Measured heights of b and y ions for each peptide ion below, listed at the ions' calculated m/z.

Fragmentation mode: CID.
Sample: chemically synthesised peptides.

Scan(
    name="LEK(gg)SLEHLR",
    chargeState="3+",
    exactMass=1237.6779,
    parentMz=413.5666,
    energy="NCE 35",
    data=[(814.43, 0.02, "b(6)"), (754.42, 0.04, "y(6)"), (685.39, 0.02, "b(5)"), (667.39, 0.03, "y(5)"), (572.30, 0.03, "b(4)"), (563.30, 1.00, "y(8)^2"), (554.30, 0.54, "y(4)"), (532.79, 0.03, "b(8)^2"), (498.78, 0.99, "y(7)^2"), (485.27, 0.06, "b(3)"), (476.25, 0.06, "b(7)^2"), (425.26, 0.20, "y(3)"), (407.72, 0.26, "b(6)^2"), (377.71, 0.21, "y(6)^2"), (343.20, 0.30, "b(5)^2"), (334.20, 0.05, "y(5)^2"), (288.20, 0.09, "y(2)"), (286.66, 0.02, "b(4)^2"), (277.66, 0.03, "y(4)^2"), (243.13, 0.16, "b(2)"), (213.13, 0.09, "y(3)^2"), (175.12, 0.07, "y(1)")]
)

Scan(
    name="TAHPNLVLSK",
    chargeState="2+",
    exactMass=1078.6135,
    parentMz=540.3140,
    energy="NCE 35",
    data=[(933.52, 0.03, "b(9)"), (907.54, 0.03, "y(8)"), (846.48, 0.07, "b(8)"), (770.48, 0.69, "y(7)"), (733.40, 0.04, "b(7)"), (673.42, 0.03, "y(6)"), (634.33, 0.01, "b(6)"), (489.79, 0.03, "y(9)^2"), (454.27, 1.00, "y(8)^2"), (446.30, 0.05, "y(4)"), (385.74, 0.03, "y(7)^2"), (347.23, 0.03, "y(3)"), (310.15, 0.19, "b(3)"), (234.14, 0.03, "y(2)")]
)

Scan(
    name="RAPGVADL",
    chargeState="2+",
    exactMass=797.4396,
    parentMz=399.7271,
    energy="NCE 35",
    data=[(667.35, 1.00, "b(7)"), (642.35, 0.34, "y(7)"), (571.31, 0.50, "y(6)"), (552.33, 0.65, "b(6)"), (481.29, 0.73, "b(5)"), (382.22, 0.49, "b(4)"), (334.18, 0.65, "b(7)^2"), (325.20, 0.06, "b(3)"), (318.17, 0.36, "y(3)"), (276.67, 0.06, "b(6)^2"), (247.13, 0.48, "y(2)"), (228.15, 0.18, "b(2)"), (132.10, 0.21, "y(1)")]
)

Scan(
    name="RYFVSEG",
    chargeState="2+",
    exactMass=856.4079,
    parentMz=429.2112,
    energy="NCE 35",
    data=[(782.38, 0.12, "b(6)"), (653.34, 0.66, "b(5)"), (566.31, 0.90, "b(4)"), (538.25, 0.02, "y(5)"), (467.24, 0.10, "b(3)"), (391.70, 1.00, "b(6)^2"), (391.18, 0.07, "y(4)"), (327.17, 0.05, "b(5)^2"), (320.17, 0.02, "b(2)"), (292.11, 0.39, "y(3)"), (205.08, 0.15, "y(2)")]
)

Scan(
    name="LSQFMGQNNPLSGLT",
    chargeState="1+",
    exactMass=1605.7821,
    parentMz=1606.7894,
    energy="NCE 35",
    data=[(1487.73, 0.83, "b(14)"), (1406.67, 0.13, "y(13)"), (1374.65, 0.43, "b(13)"), (1317.63, 0.37, "b(12)"), (1278.61, 0.30, "y(12)"), (1230.59, 0.43, "b(11)"), (1131.55, 0.20, "y(11)"), (1117.51, 0.13, "b(10)"), (1020.46, 1.00, "b(9)"), (1000.51, 0.50, "y(10)"), (943.48, 0.20, "y(9)"), (906.41, 0.33, "b(8)"), (815.43, 0.13, "y(8)"), (792.37, 0.17, "b(7)"), (701.38, 0.10, "y(7)"), (664.31, 0.10, "b(6)"), (607.29, 0.13, "b(5)"), (587.34, 0.23, "y(6)")]
)

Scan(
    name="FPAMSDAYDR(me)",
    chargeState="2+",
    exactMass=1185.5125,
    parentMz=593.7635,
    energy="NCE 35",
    data=[(1039.45, 0.04, "y(9)"), (998.39, 0.10, "b(9)"), (942.40, 0.50, "y(8)"), (871.36, 0.38, "y(7)"), (740.32, 0.54, "y(6)"), (720.30, 0.02, "b(7)"), (653.29, 0.15, "y(5)"), (649.27, 0.07, "b(6)"), (538.26, 0.16, "y(4)"), (534.24, 0.04, "b(5)"), (520.23, 1.00, "y(9)^2"), (471.70, 0.01, "y(8)^2"), (467.22, 0.07, "y(3)"), (447.21, 0.10, "b(4)"), (316.17, 0.12, "b(3)"), (304.16, 0.02, "y(2)"), (245.13, 0.12, "b(2)"), (189.13, 0.04, "y(1)")]
)

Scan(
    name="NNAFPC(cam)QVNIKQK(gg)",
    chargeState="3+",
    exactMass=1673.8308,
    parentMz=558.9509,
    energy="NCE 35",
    data=[(971.56, 0.02, "y(7)"), (843.50, 0.03, "y(6)"), (832.34, 0.03, "b(7)"), (780.90, 0.11, "y(12)^2"), (744.44, 0.84, "y(5)"), (723.88, 0.59, "y(11)^2"), (707.85, 0.05, "b(12)^2"), (704.28, 0.02, "b(6)"), (688.36, 0.60, "y(10)^2"), (630.39, 0.05, "y(4)"), (614.83, 1.00, "y(9)^2"), (566.30, 0.03, "y(8)^2"), (544.25, 0.07, "b(5)"), (517.31, 0.16, "y(3)"), (486.29, 0.04, "y(7)^2"), (447.20, 0.12, "b(4)"), (422.26, 0.03, "y(6)^2"), (389.21, 0.01, "y(2)"), (372.72, 0.04, "y(5)^2"), (315.70, 0.01, "y(4)^2"), (300.13, 0.19, "b(3)"), (261.16, 0.04, "y(1)"), (259.16, 0.02, "y(3)^2"), (229.09, 0.14, "b(2)"), (195.11, 0.04, "y(2)^2")]
)

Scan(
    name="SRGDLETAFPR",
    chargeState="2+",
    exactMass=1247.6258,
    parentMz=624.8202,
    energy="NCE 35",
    data=[(1074.52, 0.09, "b(10)"), (1005.50, 0.57, "y(9)"), (977.47, 0.58, "b(9)"), (948.48, 0.06, "y(8)"), (833.45, 1.00, "y(7)"), (830.40, 0.25, "b(8)"), (759.36, 0.06, "b(7)"), (720.37, 0.24, "y(6)"), (658.32, 0.39, "b(6)"), (591.32, 0.66, "y(5)"), (581.30, 0.08, "y(10)^2"), (529.27, 0.10, "b(5)"), (490.28, 0.10, "y(4)"), (474.74, 0.01, "y(8)^2"), (419.24, 0.11, "y(3)"), (417.23, 0.09, "y(7)^2"), (416.19, 0.67, "b(4)"), (415.70, 0.02, "b(8)^2"), (329.66, 0.01, "b(6)^2"), (301.16, 0.02, "b(3)"), (272.17, 0.14, "y(2)"), (244.14, 0.09, "b(2)")]
)

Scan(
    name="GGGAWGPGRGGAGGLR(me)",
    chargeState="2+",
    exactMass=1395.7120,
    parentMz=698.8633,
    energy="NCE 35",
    data=[(1225.65, 0.14, "y(13)"), (1208.59, 1.00, "b(15)"), (1095.51, 0.26, "b(14)"), (1038.49, 0.14, "b(13)"), (981.46, 0.18, "b(12)"), (968.54, 0.05, "y(11)"), (911.52, 0.07, "y(10)"), (910.43, 0.11, "b(11)"), (853.41, 0.15, "b(10)"), (814.46, 0.01, "y(9)"), (796.38, 0.42, "b(9)"), (757.44, 0.03, "y(8)"), (670.35, 0.69, "y(15)^2"), (641.84, 0.33, "y(14)^2"), (613.33, 0.16, "y(13)^2"), (604.80, 0.16, "b(15)^2"), (601.34, 0.86, "y(7)"), (583.26, 0.25, "b(7)"), (577.81, 0.21, "y(12)^2"), (548.26, 0.10, "b(14)^2"), (544.32, 0.16, "y(6)"), (519.75, 0.09, "b(13)^2"), (491.24, 0.05, "b(12)^2"), (487.30, 0.15, "y(5)"), (486.21, 0.23, "b(6)"), (484.77, 0.27, "y(11)^2"), (456.26, 0.15, "y(10)^2"), (455.72, 0.05, "b(11)^2"), (429.19, 0.22, "b(5)"), (427.21, 0.04, "b(10)^2"), (416.26, 0.09, "y(4)"), (407.74, 0.02, "y(9)^2"), (379.23, 0.01, "y(8)^2"), (359.24, 0.04, "y(3)"), (302.22, 0.02, "y(2)"), (243.11, 0.04, "b(4)")]
)

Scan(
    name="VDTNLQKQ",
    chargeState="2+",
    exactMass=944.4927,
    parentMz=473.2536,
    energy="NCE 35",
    data=[(846.43, 0.17, "y(7)"), (799.43, 0.67, "b(7)"), (731.40, 1.00, "y(6)"), (671.34, 0.59, "b(6)"), (630.36, 0.28, "y(5)"), (543.28, 0.37, "b(5)"), (516.31, 0.30, "y(4)"), (430.19, 0.15, "b(4)"), (423.72, 0.07, "y(7)^2"), (403.23, 0.59, "y(3)"), (400.22, 0.11, "b(7)^2"), (366.21, 0.30, "y(6)^2"), (316.15, 0.13, "b(3)"), (275.17, 0.72, "y(2)"), (215.10, 0.48, "b(2)"), (147.08, 0.33, "y(1)")]
)

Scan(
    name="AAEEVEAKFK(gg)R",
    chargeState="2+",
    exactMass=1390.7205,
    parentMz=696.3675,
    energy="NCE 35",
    data=[(1249.65, 0.03, "y(9)"), (1217.62, 0.13, "b(10)"), (1120.61, 0.10, "y(8)"), (991.57, 0.37, "y(7)"), (975.48, 0.10, "b(9)"), (892.50, 1.00, "y(6)"), (828.41, 0.03, "b(8)"), (763.46, 0.85, "y(5)"), (700.31, 0.05, "b(7)"), (692.42, 0.06, "y(4)"), (660.85, 0.22, "y(10)^2"), (629.28, 0.19, "b(6)"), (625.33, 0.60, "y(9)^2"), (609.31, 0.03, "b(10)^2"), (564.33, 0.93, "y(3)"), (560.81, 0.43, "y(8)^2"), (500.24, 0.15, "b(5)"), (496.29, 0.28, "y(7)^2"), (488.24, 0.01, "b(9)^2"), (446.75, 0.04, "y(6)^2"), (417.26, 0.23, "y(2)"), (401.17, 0.21, "b(4)"), (382.23, 0.07, "y(5)^2"), (272.12, 0.06, "b(3)")]
)

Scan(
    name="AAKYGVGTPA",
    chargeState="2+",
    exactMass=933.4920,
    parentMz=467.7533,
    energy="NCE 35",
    data=[(792.43, 0.15, "y(8)"), (748.40, 1.00, "b(8)"), (664.33, 0.14, "y(7)"), (647.35, 0.05, "b(7)"), (590.33, 0.22, "b(6)"), (501.27, 0.02, "y(6)"), (491.26, 0.04, "b(5)"), (444.25, 0.04, "y(5)"), (434.24, 0.04, "b(4)"), (432.23, 0.06, "y(9)^2"), (423.23, 0.08, "b(9)^2"), (396.72, 0.04, "y(8)^2"), (374.70, 0.02, "b(8)^2"), (345.18, 0.09, "y(4)"), (288.16, 0.04, "y(3)"), (271.18, 0.04, "b(3)"), (187.11, 0.79, "y(2)"), (143.08, 0.01, "b(2)")]
)